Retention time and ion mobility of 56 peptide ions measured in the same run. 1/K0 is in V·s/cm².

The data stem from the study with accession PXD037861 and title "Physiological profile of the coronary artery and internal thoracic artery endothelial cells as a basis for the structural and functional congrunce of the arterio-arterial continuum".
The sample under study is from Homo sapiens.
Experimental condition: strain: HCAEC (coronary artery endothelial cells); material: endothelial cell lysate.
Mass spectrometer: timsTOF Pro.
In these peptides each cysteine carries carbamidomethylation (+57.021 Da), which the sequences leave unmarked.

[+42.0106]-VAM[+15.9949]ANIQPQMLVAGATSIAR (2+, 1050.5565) RT 27.9 min; 1/K0 = 1.251
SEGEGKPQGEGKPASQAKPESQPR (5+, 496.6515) RT 6.2 min; 1/K0 = 0.866
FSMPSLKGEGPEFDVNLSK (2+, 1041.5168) RT 30.8 min; 1/K0 = 1.214
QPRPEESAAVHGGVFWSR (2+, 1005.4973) RT 21.5 min; 1/K0 = 1.249
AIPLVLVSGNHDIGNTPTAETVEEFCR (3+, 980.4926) RT 34.0 min; 1/K0 = 1.121
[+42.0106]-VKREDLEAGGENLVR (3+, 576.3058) RT 18.2 min; 1/K0 = 0.881
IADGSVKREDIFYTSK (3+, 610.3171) RT 15.4 min; 1/K0 = 0.904
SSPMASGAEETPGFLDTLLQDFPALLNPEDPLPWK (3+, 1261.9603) RT 47.3 min; 1/K0 = 1.194
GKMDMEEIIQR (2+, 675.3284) RT 19.2 min; 1/K0 = 0.989
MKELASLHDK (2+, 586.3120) RT 8.9 min; 1/K0 = 0.943
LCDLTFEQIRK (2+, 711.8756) RT 20.2 min; 1/K0 = 1.027
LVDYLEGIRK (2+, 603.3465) RT 20.8 min; 1/K0 = 0.954
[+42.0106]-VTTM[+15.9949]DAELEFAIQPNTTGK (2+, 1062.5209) RT 22.3 min; 1/K0 = 1.225
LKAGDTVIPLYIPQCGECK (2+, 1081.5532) RT 28.9 min; 1/K0 = 1.231
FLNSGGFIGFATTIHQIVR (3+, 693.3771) RT 39.2 min; 1/K0 = 0.927
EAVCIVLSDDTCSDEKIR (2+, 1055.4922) RT 21.6 min; 1/K0 = 1.247
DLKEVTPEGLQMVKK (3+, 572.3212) RT 19.7 min; 1/K0 = 0.923
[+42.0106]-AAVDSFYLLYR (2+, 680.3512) RT 40.8 min; 1/K0 = 1.026
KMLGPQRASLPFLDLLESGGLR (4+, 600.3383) RT 33.0 min; 1/K0 = 0.865
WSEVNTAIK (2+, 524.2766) RT 15.1 min; 1/K0 = 0.866
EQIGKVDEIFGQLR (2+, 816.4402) RT 27.9 min; 1/K0 = 1.103
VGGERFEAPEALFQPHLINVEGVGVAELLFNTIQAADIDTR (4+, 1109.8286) RT 46.9 min; 1/K0 = 1.130
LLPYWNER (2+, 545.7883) RT 23.6 min; 1/K0 = 0.890
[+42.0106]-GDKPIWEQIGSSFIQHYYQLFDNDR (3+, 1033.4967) RT 47.0 min; 1/K0 = 1.093
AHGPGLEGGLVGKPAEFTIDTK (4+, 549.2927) RT 23.5 min; 1/K0 = 0.865
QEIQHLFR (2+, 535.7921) RT 15.0 min; 1/K0 = 0.883
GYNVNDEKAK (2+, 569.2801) RT 6.8 min; 1/K0 = 0.937
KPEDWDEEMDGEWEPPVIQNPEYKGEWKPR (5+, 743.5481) RT 29.6 min; 1/K0 = 0.986
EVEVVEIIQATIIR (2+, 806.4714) RT 44.5 min; 1/K0 = 1.122
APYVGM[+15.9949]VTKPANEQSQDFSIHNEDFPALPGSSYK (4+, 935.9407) RT 38.0 min; 1/K0 = 1.135
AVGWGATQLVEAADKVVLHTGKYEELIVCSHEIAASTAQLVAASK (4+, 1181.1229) RT 46.3 min; 1/K0 = 1.260
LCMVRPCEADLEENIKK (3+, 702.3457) RT 19.6 min; 1/K0 = 0.992
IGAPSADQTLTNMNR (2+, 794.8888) RT 17.9 min; 1/K0 = 1.058
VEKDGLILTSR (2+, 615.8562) RT 14.0 min; 1/K0 = 0.970
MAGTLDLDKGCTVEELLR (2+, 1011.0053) RT 32.7 min; 1/K0 = 1.180
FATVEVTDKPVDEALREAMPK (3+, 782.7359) RT 28.9 min; 1/K0 = 1.069
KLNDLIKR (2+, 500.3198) RT 10.2 min; 1/K0 = 0.875
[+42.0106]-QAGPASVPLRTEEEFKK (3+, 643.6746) RT 20.2 min; 1/K0 = 0.932
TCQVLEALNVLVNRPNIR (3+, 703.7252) RT 37.6 min; 1/K0 = 1.002
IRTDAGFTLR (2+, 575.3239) RT 15.8 min; 1/K0 = 0.942
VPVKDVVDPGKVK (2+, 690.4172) RT 11.8 min; 1/K0 = 1.025
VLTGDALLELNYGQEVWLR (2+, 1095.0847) RT 41.0 min; 1/K0 = 1.250
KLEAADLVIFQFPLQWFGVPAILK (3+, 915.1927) RT 47.1 min; 1/K0 = 1.031
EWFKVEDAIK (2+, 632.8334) RT 24.0 min; 1/K0 = 0.997
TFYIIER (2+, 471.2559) RT 10.2 min; 1/K0 = 0.880
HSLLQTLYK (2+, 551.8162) RT 19.6 min; 1/K0 = 0.901
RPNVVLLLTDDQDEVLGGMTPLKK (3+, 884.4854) RT 34.7 min; 1/K0 = 1.118
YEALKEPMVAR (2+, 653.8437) RT 14.7 min; 1/K0 = 0.986
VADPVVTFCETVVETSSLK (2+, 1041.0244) RT 37.8 min; 1/K0 = 1.226
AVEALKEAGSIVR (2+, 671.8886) RT 18.4 min; 1/K0 = 1.026
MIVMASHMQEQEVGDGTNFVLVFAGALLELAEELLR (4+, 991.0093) RT 48.6 min; 1/K0 = 1.221
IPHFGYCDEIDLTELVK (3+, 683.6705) RT 35.3 min; 1/K0 = 0.942
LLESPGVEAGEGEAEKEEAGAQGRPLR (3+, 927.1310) RT 18.8 min; 1/K0 = 1.181
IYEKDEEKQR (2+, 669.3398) RT 5.9 min; 1/K0 = 0.973
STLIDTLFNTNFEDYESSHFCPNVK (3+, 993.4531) RT 40.5 min; 1/K0 = 1.123
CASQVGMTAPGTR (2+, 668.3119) RT 10.6 min; 1/K0 = 0.953